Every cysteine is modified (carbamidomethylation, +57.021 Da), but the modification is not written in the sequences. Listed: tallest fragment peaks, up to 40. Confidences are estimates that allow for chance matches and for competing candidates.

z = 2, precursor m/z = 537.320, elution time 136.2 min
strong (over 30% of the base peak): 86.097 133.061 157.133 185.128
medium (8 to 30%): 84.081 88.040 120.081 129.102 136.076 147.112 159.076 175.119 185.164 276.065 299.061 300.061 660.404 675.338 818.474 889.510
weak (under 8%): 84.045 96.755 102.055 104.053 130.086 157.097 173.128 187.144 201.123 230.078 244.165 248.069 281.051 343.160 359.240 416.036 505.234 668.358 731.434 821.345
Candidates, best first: {"ALASASTIAIR": "99%"}
Mods: none; Elemental formula: C46H84N14O15; Monoisotopic mass: 1072.6241 Da; Matched intensity: 44%; Backbone bonds with an ion: 6 of 10; Measured neutral mass: 1072.625 Da
Ion assignments: 86.097 (L/I immonium), 157.133 (a2), 185.128 (b2), 175.119 (y1), 889.510 (y9), 159.076 (internal AS), 660.404 (y6), 818.474 (y8), 731.434 (y7), 359.240 (y3)

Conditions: This sample is of Trichoplax sp. H2 origin. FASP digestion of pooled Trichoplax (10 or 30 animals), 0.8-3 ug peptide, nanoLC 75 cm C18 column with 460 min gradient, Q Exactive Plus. Experimental condition: material: whole animals. The sample was digested using trypsin. Fragmentation: HCD.